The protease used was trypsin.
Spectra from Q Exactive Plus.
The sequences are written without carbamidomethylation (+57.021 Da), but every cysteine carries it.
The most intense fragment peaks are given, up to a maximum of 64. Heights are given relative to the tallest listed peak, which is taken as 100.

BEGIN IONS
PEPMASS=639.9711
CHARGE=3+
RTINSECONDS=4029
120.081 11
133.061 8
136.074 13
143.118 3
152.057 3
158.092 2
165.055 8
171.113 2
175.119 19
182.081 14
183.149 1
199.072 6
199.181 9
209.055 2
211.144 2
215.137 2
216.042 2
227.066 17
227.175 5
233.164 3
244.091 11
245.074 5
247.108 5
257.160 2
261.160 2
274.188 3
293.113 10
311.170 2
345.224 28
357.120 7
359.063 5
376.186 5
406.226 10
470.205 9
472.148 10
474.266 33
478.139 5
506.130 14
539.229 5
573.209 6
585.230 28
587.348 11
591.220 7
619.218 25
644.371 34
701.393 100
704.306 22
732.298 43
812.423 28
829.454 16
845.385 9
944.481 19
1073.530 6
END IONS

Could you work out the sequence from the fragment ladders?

Precursor m/z 639.9711, charge 3+, neutral mass 1916.891 Da.

y series from the C-terminal end, starting value H2O + H+ (19.018):
y1 175.119: +156.101 = R
y2 274.188: +99.069 = V
y3 345.224: +71.036 = A
y4 474.266: +129.042 = E
y5 587.348: +113.082 = L/I
y6 644.371: +57.023 = G
y7 701.393: +57.022 = G
y8 829.454: +128.061 = Q
y9 944.481: +115.027 = D
y10 1073.530: +129.049 = E
Remainder from the last y ion to MH+: 844.37 = unidentified residues

b ions read from the N-terminal end; the starting point is a proton (1.007):
b2 227.175: +226.168 = perhaps L/I + L/I
b3 470.205: +243.030 = Y(+79.97)
b4 585.230: +115.025 = D
b5 732.298: +147.068 = F
b6 845.385: +113.087 = L/I

Putting the steps together: [226.168 Da]Y(+79.97)DFLEDQGGLEAVR. This is not a full sequence. L is written for L/I.

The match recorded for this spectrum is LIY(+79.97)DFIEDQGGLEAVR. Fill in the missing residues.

Gap 226.168 -> LI (226.168)
Calculated mass 1916.892 Da; observed 1916.891 Da.

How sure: firm
Annotation: 120.08 imm. F | 136.07 imm. Y | 143.12 int(GL-CO) | 158.09 y1-NH3 | 171.11 int(GL) | 175.12 y1 | 199.18 a2 | 216.04 imm. Y(ph) | 227.07 int(ED-H2O) | 227.18 b2 | 233.16 int(FI-CO) | 244.09 int(DQ) | 245.07 int(ED) | 257.16 y2-NH3 | 261.16 int(FI) | 274.19 y2 | 345.22 y3 | 357.12 int(IY(+79.97)) | 359.06 int(Y(+79.97)D) | 376.19 int(DFI) | 406.23 y8-H2O^2+ | 470.21 b3 | 472.15 int(IY(+79.97)D) | 474.27 y4 | 506.13 int(Y(+79.97)DF) | 585.23 b4 | 587.35 y5 | 619.22 int(IY(+79.97)DF) | 644.37 y6 | 701.39 y7 | 704.31 a5 | 732.30 b5 | 812.42 y8-NH3 | 829.45 y8 | 845.39 b6 | 944.48 y9 | 1073.53 y10